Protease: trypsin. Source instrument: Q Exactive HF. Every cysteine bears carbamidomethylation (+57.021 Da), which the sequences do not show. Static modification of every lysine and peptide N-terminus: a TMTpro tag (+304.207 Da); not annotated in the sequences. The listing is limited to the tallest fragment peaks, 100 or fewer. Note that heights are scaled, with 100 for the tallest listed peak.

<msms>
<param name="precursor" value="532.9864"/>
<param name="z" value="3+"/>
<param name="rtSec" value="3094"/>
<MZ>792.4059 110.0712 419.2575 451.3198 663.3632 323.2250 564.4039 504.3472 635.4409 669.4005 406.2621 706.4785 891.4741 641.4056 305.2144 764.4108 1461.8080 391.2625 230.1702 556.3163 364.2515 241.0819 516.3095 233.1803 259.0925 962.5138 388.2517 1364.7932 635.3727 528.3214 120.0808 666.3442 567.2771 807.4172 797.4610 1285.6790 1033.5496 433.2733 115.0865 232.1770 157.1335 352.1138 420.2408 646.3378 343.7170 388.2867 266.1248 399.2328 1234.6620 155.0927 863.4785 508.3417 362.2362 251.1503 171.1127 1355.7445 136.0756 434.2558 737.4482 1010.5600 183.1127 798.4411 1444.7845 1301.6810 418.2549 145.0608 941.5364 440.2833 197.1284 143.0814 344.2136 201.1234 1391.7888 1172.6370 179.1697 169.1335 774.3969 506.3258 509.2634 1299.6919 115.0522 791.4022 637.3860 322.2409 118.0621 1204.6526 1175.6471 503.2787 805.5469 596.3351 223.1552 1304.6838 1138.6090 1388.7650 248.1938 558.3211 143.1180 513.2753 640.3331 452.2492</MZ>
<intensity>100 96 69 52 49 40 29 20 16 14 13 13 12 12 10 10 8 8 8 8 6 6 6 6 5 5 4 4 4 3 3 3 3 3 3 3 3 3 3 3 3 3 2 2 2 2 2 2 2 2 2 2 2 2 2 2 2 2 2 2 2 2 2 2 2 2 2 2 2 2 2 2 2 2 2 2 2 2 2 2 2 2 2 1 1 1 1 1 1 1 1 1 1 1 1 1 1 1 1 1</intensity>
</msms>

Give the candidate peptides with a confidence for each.
TQEEVAALK
Reliability: confident

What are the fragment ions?
internal-AA-CO at 115.0865, internal-AA at 143.0814, internal-VA-CO at 143.1180, internal-VA at 171.1127, internal-EE-H2O at 241.0819, internal-EE at 259.0925, tag ion at 305.2144, b1+ at 406.2621, y1+ at 451.3198, a2+ at 506.3258, b2-H2O+ at 516.3095, y2+ at 564.4039, a3+ at 635.3727, y3+ at 635.4409, b3-NH3+ at 646.3378, b3+ at 663.3632, y4+ at 706.4785, a4+ at 764.4108, b4-H2O+ at 774.3969, b4+ at 792.4059, y5+ at 805.5469, a5+ at 863.4785, b5+ at 891.4741, b6+ at 962.5138, b7+ at 1033.5496

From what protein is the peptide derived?
ELKS/Rab6-interacting/CAST family member 1 (Erc1, Q811U3), residues 886 to 894.

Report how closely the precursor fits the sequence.
Against the calculated m/z of 532.9866, the error is -0.4 ppm.

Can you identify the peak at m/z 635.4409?
m/z 635.4409 is labelled y3+, which refers to the last 3 residues (ALK), charge 1+.